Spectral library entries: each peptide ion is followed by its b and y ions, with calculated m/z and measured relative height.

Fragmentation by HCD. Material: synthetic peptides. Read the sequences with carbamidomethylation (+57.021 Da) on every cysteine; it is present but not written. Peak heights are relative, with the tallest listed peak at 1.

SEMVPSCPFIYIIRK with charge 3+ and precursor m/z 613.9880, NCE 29
147.113	0.02 <y1>
217.082	0.51 <b2>
303.214	0.02 <y2>
348.122	0.33 <b3>
416.298	0.02 <y3>
447.191	0.04 <b4>
525.329	0.05 <y8²⁺>
529.382	0.04 <y4>
648.860	0.05 <y10²⁺>
692.445	0.13 <y5>
697.387	1.00 <y11²⁺>
746.921	0.14 <y12²⁺>
805.529	0.05 <y6>
812.441	0.02 <y13²⁺>
952.598	0.02 <y7>
1049.651	0.31 <y8>
1209.681	0.04 <y9>
1296.713	0.04 <y10>
1393.766	0.04 <y11>

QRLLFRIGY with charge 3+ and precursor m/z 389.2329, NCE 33
143.087	0.02 <b2²⁺>
182.081	0.29 <y1>
199.629	0.03 <b3²⁺>
239.103	0.15 <y2>
285.167	0.35 <b2>
398.251	0.40 <b3>
407.756	0.30 <b6²⁺>
492.809	0.16 <b8²⁺>
508.288	0.36 <y4>
511.335	0.13 <b4>
519.316	0.13 <y8²⁺>
655.356	1.00 <y5>
658.404	0.11 <b5>
768.440	0.17 <y6>
881.524	0.12 <y7>

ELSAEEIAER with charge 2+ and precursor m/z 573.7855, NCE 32
175.119	0.17 <y1>
243.134	0.17 <b2>
304.162	0.10 <y2>
330.166	0.03 <b3>
375.199	0.37 <y3>
488.283	0.34 <y4>
530.246	0.02 <b5>
617.325	0.54 <y5>
746.368	0.53 <y6>
817.405	0.33 <y7>
904.437	1.00 <y8>
1017.521	0.02 <y9>

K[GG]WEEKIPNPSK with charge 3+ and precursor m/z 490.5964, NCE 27
147.113	0.08 <y1>
234.145	0.02 <y2>
271.650	0.26 <y5²⁺>
328.192	0.04 <y6²⁺>
331.198	0.20 <y3>
392.240	0.02 <y7²⁺>
408.206	0.04 <b5²⁺>
429.224	0.07 <b2>
445.241	0.05 <y4>
456.761	0.07 <y8²⁺>
464.748	0.17 <b6²⁺>
513.274	0.02 <b7²⁺>
521.282	0.08 <y9²⁺>
542.293	1.00 <y5>
558.267	0.08 <b3>
570.296	0.04 <b8²⁺>
614.322	0.15 <y10²⁺>
655.377	0.09 <y6>
662.338	0.02 <b10²⁺>
687.310	0.10 <b4>
783.472	0.01 <y7>
815.405	0.16 <b5>
928.489	0.06 <b6>
1041.557	0.02 <y9>

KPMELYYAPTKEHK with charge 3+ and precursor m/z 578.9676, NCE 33
147.113	0.24 <y1>
207.111	0.06 <y3²⁺>
226.155	0.09 <b2>
284.172	0.34 <y2>
321.682	0.02 <y5²⁺>
357.195	0.04 <b3>
370.208	0.61 <y6²⁺>
381.696	0.02 <b6²⁺>
405.727	0.12 <y7²⁺>
413.214	0.14 <y3>
486.238	0.07 <b4>
487.259	0.05 <y8²⁺>
541.309	0.13 <y4>
568.790	0.03 <y9²⁺>
599.322	0.35 <b5>
625.332	0.05 <y10²⁺>
642.357	0.24 <y5>
689.854	0.04 <y11²⁺>
726.366	0.02 <b12²⁺>
739.410	1.00 <y6>
755.374	0.04 <y12²⁺>
762.385	0.72 <b6>
794.895	0.07 <b13²⁺>
803.900	0.16 <y13²⁺>
810.447	0.24 <y7>
925.449	0.28 <b7>
973.510	0.14 <y8>
996.486	0.11 <b8>
1136.573	0.06 <y9>
1249.658	0.02 <y10>

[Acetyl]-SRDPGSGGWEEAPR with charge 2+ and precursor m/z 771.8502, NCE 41
175.119	0.40 <y1>
272.172	0.37 <y2>
286.151	0.37 <b2>
343.209	0.55 <y3>
378.667	0.02 <b8²⁺>
401.178	1.00 <b3>
471.707	0.03 <b9²⁺>
472.251	0.30 <y4>
498.231	0.02 <b4>
536.228	0.01 <b10²⁺>
555.252	0.04 <b5>
571.765	0.06 <y11²⁺>
601.294	0.12 <y5>
642.284	0.05 <b6>
699.306	0.07 <b7>
756.327	0.32 <b8>
787.373	0.06 <y6>
844.395	0.09 <y7>
901.416	0.17 <y8>
942.406	0.18 <b9>
988.448	0.13 <y9>
1045.470	0.23 <y10>
1071.449	0.16 <b10>
1142.522	0.61 <y11>
1200.492	0.16 <b11>
1257.549	0.03 <y12>
1271.529	0.03 <b12>